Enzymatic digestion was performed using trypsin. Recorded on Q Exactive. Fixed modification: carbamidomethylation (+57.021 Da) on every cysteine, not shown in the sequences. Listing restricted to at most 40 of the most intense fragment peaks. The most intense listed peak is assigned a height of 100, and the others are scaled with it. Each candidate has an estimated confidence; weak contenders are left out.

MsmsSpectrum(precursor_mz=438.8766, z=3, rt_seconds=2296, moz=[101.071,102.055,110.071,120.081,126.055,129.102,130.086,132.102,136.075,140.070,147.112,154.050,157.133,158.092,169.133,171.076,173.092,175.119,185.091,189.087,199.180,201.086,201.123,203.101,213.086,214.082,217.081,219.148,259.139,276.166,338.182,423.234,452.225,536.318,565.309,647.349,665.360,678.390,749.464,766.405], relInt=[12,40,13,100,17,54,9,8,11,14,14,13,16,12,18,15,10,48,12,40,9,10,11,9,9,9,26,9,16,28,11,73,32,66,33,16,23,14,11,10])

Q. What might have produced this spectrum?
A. SESSGTTELFTR (99%)

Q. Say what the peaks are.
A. 102.055 imm. E | 120.081 imm. F | 158.092 y1-NH3 | 175.119 y1 | 185.091 TT-H2O internal | 189.087 a2 | 203.101 TT internal | 217.081 b2 | 259.139 y2-NH3 | 276.166 y2 | 423.234 y3 | 536.318 y4 | 647.349 y5-H2O | 665.360 y5 | 766.405 y6

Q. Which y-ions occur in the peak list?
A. y1, y2, y3, y4, y5 and y6.

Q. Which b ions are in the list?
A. b2.

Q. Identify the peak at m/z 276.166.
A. m/z 276.166 is due to y2, that is, the last 2 residues (TR), charge 1+.

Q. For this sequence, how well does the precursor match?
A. The error is -1.5 ppm relative to the theoretical m/z of 438.8773.